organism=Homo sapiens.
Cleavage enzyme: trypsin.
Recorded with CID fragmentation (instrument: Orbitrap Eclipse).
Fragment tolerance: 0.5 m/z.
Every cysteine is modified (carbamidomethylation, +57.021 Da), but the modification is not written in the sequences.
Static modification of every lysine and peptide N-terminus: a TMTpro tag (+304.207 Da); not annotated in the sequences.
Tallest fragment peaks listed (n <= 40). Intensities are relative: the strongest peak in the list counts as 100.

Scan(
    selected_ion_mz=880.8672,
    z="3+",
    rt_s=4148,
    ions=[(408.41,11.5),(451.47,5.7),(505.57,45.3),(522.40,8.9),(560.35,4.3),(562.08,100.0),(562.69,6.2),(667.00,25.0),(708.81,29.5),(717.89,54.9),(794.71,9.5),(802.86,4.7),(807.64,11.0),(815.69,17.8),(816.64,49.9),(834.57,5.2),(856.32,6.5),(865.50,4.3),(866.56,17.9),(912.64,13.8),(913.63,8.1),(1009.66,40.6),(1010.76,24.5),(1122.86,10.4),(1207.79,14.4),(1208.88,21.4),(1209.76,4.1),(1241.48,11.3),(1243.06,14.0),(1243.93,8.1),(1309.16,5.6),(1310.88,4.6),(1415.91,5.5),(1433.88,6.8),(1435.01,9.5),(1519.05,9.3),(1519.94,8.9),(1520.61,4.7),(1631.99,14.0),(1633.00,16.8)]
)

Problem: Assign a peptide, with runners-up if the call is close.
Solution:
* NVGKDPLTPTPPPPVAK 0.99

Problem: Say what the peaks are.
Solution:
| m/z | ion |
|---|---|
| 562.08 | b5²⁺ |
| 717.89 | b8²⁺ |
| 816.64 | b10²⁺ |
| 505.57 | y7²⁺ |
| 1009.66 | y7 |
| 708.81 | y15³⁺ or b8-H2O²⁺ |
| 667.00 | b7²⁺ |
| 815.69 | y5 |
| 1633.00 | b10 iso1 |
| 1207.79 | y9 |
| 1631.99 | b10 |
| 912.64 | y6 |
| 408.41 | y5²⁺ |
| 807.64 | b10-H2O²⁺ |
| 1122.86 | b5 |
| 1519.05 | y12 |
| 522.40 | y2 |
| 1519.94 | y12 iso1 |
| 1433.88 | b8 |
| 451.47 | y1 |
| 1415.91 | b8-H2O |
| 865.50 | b11²⁺ |